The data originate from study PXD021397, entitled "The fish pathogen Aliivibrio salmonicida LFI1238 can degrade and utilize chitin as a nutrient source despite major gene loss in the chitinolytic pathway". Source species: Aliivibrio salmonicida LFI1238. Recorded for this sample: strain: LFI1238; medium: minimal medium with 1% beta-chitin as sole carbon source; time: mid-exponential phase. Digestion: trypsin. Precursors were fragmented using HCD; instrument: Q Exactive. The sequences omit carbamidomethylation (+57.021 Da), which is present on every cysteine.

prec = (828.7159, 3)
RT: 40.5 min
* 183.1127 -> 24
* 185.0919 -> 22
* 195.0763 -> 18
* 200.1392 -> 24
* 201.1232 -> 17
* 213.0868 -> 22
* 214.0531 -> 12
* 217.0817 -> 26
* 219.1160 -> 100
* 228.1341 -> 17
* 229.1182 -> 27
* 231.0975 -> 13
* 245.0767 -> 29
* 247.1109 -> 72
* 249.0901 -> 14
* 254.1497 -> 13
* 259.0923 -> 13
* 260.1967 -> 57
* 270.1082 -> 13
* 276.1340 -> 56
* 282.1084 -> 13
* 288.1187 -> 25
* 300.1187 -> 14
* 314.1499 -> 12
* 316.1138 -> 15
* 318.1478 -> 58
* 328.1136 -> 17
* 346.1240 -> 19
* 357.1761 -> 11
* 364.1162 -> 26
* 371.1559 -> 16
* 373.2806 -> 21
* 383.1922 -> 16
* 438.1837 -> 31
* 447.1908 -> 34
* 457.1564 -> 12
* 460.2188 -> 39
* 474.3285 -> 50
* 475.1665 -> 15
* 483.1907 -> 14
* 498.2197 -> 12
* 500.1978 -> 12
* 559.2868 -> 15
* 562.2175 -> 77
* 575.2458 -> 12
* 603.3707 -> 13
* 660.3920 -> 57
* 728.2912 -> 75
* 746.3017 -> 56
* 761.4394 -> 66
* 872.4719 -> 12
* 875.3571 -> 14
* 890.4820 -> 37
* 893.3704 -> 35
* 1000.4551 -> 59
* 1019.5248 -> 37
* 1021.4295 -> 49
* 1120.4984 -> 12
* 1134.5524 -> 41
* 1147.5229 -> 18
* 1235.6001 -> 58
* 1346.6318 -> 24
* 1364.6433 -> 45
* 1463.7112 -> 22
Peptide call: M[+15.9949]VAEDPSFQVETDEETGETILK
Est. probability: 0.99
Close rivals: -
PTMs: oxidation on M1
Formula: C105H166N24O43S
Theoretical neutral mass: 2483.1261 Da
Intensity explained: 87%
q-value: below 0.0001
From protein: Elongation factor G (fusA, B6ENH1)
Position in protein: 427-448
Taxon: Aliivibrio salmonicida
Order taken from the database: M1-V2, P6-S7, L21-K22
Assignments: 260.1967 -> y2, 373.2806 -> y3, 474.3285 -> y4, 603.3707 -> y5, 660.3920 -> y6, 761.4394 -> y7, 890.4820 -> y8, 1019.5248 -> y9, 1134.5524 -> y10, 1235.6001 -> y11, 1364.6433 -> y12, 1463.7112 -> y13, 247.1109 -> b2, 318.1478 -> b3, 447.1908 -> b4, 562.2175 -> b5, 746.3017 -> b7, 893.3704 -> b8, 1021.4295 -> b9, 1120.4984 -> b10, 872.4719 -> y8-H2O, 1346.6318 -> y12-H2O, 183.1127 -> b2-CH4SO, 254.1497 -> b3-CH4SO, 383.1922 -> b4-CH4SO, 498.2197 -> b5-CH4SO, 728.2912 -> b7-H2O, 875.3571 -> b8-H2O, 219.1160 -> a2, 185.0919 -> int(PS), 200.1392 -> int(QV-CO), 201.1232 -> int(VE-CO), 213.0868 -> int(DP), 217.0817 -> int(TD), 228.1341 -> int(QV), 229.1182 -> int(VE), 231.0975 -> int(ET), 245.0767 -> int(ED), 259.0923 -> int(EE), 270.1082 -> int(ETG-H2O), 276.1340 -> int(FQ), 282.1084 -> int(DPS-H2O), 288.1187 -> int(ETG), 300.1187 -> int(DPS), 316.1138 -> int(AED), 328.1136 -> int(ETD-H2O), 346.1240 -> int(ETD), 357.1761 -> int(QVE), 460.2188 -> int(PSFQ), 475.1665 -> int(ETDE), 559.2868 -> int(PSFQV)